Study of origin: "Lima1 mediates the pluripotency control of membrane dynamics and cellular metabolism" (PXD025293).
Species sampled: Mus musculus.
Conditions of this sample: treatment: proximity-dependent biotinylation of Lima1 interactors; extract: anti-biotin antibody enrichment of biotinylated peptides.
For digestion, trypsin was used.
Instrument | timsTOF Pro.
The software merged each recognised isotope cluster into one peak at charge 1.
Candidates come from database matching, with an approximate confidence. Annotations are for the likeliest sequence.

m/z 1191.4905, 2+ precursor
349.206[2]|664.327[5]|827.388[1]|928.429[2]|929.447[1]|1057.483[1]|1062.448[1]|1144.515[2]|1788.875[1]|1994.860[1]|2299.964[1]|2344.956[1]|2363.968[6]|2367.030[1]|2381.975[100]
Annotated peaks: 349.206 is y3, 664.327 is y5, 827.388 is y6, 928.429 is y7, 1057.483 is y8, 1144.515 is y9, 1994.860 is y17, 1062.448 is y18++, 2381.975 is precursor
Peptide matches:
  EEEGESTM(+15.99)ESLSETYWETTK [probable]
Modified residues: oxidation on M8
Elemental formula: C99H148N22O44S
Monoisotopic mass: 2380.9740 Da
Precursor mass error: -3.2 ppm
Explained intensity: 90%
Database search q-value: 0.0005
Source protein: Tripeptidyl-peptidase 2 (Tpp2, Q64514)
Protein positions: 1166-1185
Precursor neutral mass: 2380.966 Da
Order not shown by the fragments: G4-L11, W16-E17, T18-K20